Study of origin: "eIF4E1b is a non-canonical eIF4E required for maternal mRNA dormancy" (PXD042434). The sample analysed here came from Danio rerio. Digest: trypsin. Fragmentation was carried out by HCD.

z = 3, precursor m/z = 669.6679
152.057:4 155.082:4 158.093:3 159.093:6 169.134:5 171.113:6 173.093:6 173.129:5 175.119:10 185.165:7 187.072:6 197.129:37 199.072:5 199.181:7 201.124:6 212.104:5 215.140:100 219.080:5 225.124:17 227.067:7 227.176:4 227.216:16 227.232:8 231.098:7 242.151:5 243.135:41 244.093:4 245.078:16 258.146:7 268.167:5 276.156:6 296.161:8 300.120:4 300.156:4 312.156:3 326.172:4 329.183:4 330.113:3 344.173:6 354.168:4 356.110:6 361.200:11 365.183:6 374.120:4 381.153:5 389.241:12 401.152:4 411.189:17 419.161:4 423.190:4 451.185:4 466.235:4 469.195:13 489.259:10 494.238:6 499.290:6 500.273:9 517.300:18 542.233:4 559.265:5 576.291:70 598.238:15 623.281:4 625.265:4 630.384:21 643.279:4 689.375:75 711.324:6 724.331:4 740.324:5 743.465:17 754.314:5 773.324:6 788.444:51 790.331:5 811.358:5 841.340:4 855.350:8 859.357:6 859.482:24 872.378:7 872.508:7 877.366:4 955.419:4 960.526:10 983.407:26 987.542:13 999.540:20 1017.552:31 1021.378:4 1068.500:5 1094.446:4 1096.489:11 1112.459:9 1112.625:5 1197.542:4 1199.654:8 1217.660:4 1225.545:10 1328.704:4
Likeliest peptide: EIADMTESLGTAVISQWR
How sure: firm
Competing matches: none
Precursor error: +2.0 ppm | Explained intensity: 58% | Bond coverage: 12 of 17 | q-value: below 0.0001 | Organism: Danio rerio | Order not fixed by the main ion series: E1-I2, A3-E7
Ion assignments: 155.08 -> internal TA-H2O, 158.09 -> y1-NH3, 159.09 -> imm W, 171.11 -> internal LG, 173.09 -> internal TA, 173.13 -> internal SL-CO, 175.12 -> y1, 187.07 -> internal AD, 201.12 -> internal SL, 215.14 -> a2, 225.12 -> b2-H2O, 231.10 -> internal TE, 243.14 -> b2, 258.15 -> internal SLG, 296.16 -> b3-H2O, 300.16 -> internal IAD, 329.18 -> internal ISQ, 344.17 -> y2-NH3, 361.20 -> y2, 411.19 -> b4-H2O, 419.16 -> internal ADMT, 489.26 -> y3, 500.27 -> y9-H2O++, 542.23 -> b5-H2O, 559.27 -> y4-NH3, 576.29 -> y4, 643.28 -> b6-H2O, 689.38 -> y5, 788.44 -> y6, 790.33 -> b7, 859.36 -> b8-H2O, 859.48 -> y7, 877.37 -> b8, 960.53 -> y8, 999.54 -> y9-H2O, 1017.55 -> y9, 1112.63 -> y10-H2O, 1199.65 -> y11-H2O, 1217.66 -> y11, 1328.70 -> y12-H2O